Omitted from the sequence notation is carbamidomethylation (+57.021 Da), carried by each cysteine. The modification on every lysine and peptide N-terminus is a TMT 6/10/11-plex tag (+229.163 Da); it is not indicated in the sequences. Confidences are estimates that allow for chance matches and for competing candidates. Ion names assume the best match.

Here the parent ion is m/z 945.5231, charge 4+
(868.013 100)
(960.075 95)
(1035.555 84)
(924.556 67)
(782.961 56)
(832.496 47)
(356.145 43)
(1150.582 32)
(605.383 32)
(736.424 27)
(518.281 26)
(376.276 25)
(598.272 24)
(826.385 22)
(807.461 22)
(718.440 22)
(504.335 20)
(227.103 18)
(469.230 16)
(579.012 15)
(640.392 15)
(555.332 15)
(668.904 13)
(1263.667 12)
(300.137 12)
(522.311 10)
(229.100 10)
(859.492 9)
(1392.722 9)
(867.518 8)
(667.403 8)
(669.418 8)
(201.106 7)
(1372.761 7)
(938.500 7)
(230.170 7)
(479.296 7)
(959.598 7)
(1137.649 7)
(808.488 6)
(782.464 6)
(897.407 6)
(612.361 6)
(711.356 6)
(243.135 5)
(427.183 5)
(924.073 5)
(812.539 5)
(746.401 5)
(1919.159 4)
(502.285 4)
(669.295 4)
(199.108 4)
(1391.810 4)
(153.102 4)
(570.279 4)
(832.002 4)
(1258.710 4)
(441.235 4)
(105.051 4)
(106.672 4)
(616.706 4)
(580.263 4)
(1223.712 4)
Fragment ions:
y1 +K 376.28
y2 +Q 504.34
y3 +T 605.38
y4 +M 736.42
y5 +A 807.46
y6 +M 938.50
y7 +P 1035.56
y7²⁺ 518.28
y8 +D 1150.58
y9 +L 1263.67
y10 +E 1392.72
b4 812.54
b8²⁺ 640.39
b9²⁺ +G 668.90
b10²⁺ +V 718.44
b11²⁺ +E 782.96
b12²⁺ +V 832.50
b13²⁺ +A 868.01
b14²⁺ +L 924.56
b15²⁺ +A 960.08
b18²⁺ +PEE 1137.65
b20²⁺ +LE 1258.71
b22²⁺ +LD 1372.76
b13-NH3²⁺ 859.49
internal-PE-CO 199.11
internal-PM-CO 201.11
internal-PE 227.10
internal-PM 229.10
internal-EL 243.14
internal-PMA 300.14
internal-PEE 356.15
internal-APEE 427.18
internal-PEEL 469.23
internal-PEELE 598.27
internal-PEELEL 711.36
whole tag 230.17
Shortlist:
1. KGPAPELQGVEVALAPEELELDPMAMTQK, probability 0.99
Modifications: only the fixed ones
Molecular formula: C159[13C]12H283N36[15N]3O51S2
Explained intensity: 83%
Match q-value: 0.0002
Precursor neutral mass: 3778.063 Da
Order not fixed by the main ion series: K1-A4, P5-Q8, P16-E18

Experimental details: organism=Rattus norvegicus. Experimental condition: material: adenohypophysis; multiplexed conditions: negative control and GnRH (gonadorelin) treated. The peptides come from proteins digested with trypsin. For these measurements the instrument was Q Exactive HF and fragmentation was done by HCD.